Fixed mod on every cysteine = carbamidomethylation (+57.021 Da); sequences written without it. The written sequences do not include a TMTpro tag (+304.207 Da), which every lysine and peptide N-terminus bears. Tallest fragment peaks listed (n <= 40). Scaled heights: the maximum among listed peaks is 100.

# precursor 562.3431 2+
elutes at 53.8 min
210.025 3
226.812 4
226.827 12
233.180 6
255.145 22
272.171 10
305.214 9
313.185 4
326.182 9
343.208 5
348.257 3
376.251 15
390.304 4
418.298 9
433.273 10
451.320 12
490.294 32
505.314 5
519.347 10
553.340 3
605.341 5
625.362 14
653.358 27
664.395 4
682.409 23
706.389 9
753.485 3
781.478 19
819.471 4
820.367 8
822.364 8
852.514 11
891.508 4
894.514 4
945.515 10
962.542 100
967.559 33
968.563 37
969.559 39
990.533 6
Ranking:
  LTYVAPR: 99%
Modifications: only the fixed ones
Share of listed intensity explained: 28%
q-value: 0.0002
Residues the ladder does not order: P6-R7
Fragment ions:
mz,ion
272.171,y2
343.208,y3
605.341,y5
706.389,y6
418.298,b1
519.347,b2
682.409,b3
781.478,b4
852.514,b5
255.145,y2-NH3
326.182,y3-NH3
664.395,b3-H2O
390.304,a1
753.485,a4
553.340,precursor-H2O++
305.214,cleaved tag

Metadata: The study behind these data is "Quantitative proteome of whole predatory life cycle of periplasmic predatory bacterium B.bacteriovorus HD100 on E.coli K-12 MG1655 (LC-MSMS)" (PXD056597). Sample organism: Bdellovibrio bacteriovorus HD100. Recorded for this sample: strain: HD100 and K-12 MG1655; material: cell pellet; genotype: wild type; medium: Ca/HEPES buffer. Proteins were cut into peptides with trypsin. Instrument | Orbitrap Fusion Lumos.